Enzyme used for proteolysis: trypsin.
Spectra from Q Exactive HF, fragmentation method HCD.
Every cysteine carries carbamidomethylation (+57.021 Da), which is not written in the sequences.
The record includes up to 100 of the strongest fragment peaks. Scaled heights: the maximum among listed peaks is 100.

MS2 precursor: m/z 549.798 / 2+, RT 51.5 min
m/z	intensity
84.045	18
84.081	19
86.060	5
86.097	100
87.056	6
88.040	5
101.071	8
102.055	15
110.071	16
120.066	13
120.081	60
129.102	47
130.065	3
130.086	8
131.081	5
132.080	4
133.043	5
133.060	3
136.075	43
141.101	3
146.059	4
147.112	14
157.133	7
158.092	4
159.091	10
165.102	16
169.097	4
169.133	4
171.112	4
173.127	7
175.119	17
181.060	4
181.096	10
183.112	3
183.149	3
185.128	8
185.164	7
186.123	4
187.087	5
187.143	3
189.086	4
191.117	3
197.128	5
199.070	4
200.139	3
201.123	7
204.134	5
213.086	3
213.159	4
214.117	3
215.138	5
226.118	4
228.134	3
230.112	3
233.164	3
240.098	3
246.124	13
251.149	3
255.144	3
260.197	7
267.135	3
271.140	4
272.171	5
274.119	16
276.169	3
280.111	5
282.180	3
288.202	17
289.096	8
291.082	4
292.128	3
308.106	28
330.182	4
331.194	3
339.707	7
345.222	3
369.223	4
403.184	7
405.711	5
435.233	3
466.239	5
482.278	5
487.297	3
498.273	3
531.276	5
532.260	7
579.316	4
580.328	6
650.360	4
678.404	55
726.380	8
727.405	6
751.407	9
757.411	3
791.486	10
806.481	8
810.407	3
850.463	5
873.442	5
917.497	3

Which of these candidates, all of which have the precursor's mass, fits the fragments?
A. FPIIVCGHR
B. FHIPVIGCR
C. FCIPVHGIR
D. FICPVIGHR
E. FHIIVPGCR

Option: C; peptide: FCIPVHGIR. Count of matched b and y ions: 1 for A, 1 for B, 8 for C, 4 for D and 1 for E.

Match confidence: 99%
Annotation: immonium L/I at 86.097; immonium H at 110.071; immonium F at 120.081; immonium C(cam) at 133.043; y1-NH3 at 158.092; y1 at 175.119; a2 at 280.111; y2 at 288.202; b2 at 308.106; y6-NH3^2 at 331.194; y6^2 at 339.707; y3 at 345.222; y4 at 482.278; y6 at 678.404; y7 at 791.486